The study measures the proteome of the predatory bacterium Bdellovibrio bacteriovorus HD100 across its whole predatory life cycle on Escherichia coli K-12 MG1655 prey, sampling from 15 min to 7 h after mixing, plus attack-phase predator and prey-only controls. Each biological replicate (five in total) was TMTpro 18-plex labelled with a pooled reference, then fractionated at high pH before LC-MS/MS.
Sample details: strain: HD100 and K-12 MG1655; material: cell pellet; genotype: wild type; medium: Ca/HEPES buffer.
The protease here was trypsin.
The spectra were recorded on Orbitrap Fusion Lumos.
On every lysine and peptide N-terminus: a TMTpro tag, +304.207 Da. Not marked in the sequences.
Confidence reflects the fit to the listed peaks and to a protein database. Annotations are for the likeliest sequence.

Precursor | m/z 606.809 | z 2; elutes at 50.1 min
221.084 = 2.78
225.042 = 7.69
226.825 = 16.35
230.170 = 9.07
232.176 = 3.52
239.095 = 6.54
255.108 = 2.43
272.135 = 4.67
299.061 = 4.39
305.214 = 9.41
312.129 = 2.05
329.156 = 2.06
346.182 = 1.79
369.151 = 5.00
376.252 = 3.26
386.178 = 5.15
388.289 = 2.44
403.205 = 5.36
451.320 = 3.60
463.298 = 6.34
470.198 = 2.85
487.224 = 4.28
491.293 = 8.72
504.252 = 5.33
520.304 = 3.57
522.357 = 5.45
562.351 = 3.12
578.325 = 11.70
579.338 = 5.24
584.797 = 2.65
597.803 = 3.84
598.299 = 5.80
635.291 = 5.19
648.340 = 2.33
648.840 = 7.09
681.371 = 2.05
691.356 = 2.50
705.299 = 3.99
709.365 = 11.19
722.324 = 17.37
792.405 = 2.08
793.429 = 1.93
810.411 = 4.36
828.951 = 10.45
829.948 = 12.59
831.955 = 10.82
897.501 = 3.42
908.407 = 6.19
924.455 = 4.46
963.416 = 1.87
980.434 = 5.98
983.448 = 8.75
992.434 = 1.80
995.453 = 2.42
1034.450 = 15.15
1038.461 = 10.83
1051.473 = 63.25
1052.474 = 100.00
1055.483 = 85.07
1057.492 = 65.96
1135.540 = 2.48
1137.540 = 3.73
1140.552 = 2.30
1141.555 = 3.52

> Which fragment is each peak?
722.324,y7+
578.325,b2+
709.365,b3+
305.214,tag ion
491.293,b1+
463.298,a1+
598.299,precursor-NH3++
403.205,y4+
504.252,y5+
635.291,y6+
386.178,y4-NH3+
272.135,y2-NH3+
924.455,b6+
810.411,b4+
487.224,y5-NH3+
705.299,y7-NH3+
597.803,precursor-H2O++
691.356,b3-H2O+
792.405,b4-H2O+
329.156,y3-NH3+
681.371,a3+
346.182,y3+

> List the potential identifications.
WSMTGGNR
Reliability: 0.99

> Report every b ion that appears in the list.
b1, b2, b3, b4 and b6.

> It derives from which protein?
Uncharacterized protein (Bd3774, Q6MGZ1), residues 97 to 104.

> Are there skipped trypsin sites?
Missed sites: 0.

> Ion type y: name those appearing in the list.
y3, y4, y5, y6 and y7.